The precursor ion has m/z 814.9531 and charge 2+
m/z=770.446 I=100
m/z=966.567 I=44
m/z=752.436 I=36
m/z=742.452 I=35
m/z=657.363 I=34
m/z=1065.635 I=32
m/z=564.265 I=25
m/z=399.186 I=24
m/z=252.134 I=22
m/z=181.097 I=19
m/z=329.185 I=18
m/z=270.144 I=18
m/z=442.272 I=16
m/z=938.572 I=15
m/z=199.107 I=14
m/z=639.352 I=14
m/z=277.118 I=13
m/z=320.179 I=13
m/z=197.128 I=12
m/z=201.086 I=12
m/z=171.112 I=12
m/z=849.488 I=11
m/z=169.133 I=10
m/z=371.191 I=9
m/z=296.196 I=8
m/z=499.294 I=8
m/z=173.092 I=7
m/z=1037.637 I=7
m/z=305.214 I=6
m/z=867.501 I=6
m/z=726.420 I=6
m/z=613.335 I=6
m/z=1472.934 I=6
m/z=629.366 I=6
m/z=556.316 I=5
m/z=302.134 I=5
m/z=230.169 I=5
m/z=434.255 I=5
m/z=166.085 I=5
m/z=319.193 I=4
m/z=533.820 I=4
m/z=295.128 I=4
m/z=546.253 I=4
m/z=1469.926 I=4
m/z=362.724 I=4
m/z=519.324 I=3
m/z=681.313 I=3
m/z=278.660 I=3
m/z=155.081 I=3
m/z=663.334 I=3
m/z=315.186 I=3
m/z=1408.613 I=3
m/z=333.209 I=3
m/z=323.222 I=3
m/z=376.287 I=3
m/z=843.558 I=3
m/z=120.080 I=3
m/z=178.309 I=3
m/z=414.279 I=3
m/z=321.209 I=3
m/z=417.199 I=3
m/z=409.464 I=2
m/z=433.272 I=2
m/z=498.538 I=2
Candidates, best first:
- [TMTpro]-HGGTIPVVPTAEF, probability 99%
Modifications: a TMTpro tag on the N-terminus; Calculated mass: 1627.8894 Da; Mass error: +1.3 ppm; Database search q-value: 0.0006; Observed mass: 1627.892 Da; Cleavage: one end was not made by the enzyme
Peak identities: 120.080 is Imm-F, 155.081 is int. TA-18, 166.085 is y1, 169.133 is int. PV-28, 171.112 is int. PT-28, 173.092 is int. TA, 181.097 is int. PT-18, 197.128 is int. PV, 199.107 is int. PT, 201.086 is int. AE, 252.134 is int. PTA-18, 270.144 is int. PTA, 277.118 is y2-18, 295.128 is y2, 296.196 is int. PVV, 302.134 is int. TAE, 305.214 is tag ion, 399.186 is int. PTAE, 414.279 is a1, 434.255 is b6^2, 442.272 is b1, 499.294 is b2, 546.253 is y5-18, 556.316 is b3, 564.265 is y5, 629.366 is a4, 639.352 is b4-18, 657.363 is b4, 663.334 is y6, 742.452 is a5, 752.436 is b5-18, 770.446 is b5, 849.488 is b6-18, 867.501 is b6, 938.572 is a7, 966.567 is b7, 1037.637 is a8, 1065.635 is b8

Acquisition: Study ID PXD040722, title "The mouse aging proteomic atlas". The biological material was derived from Mus musculus. Sample conditions: strain: C57BL/6J; genotype: wild type; mixed in run: ages 6, 15, 24 and 30 months. The digestion used trypsin. Instrument of acquisition: Orbitrap Fusion Lumos.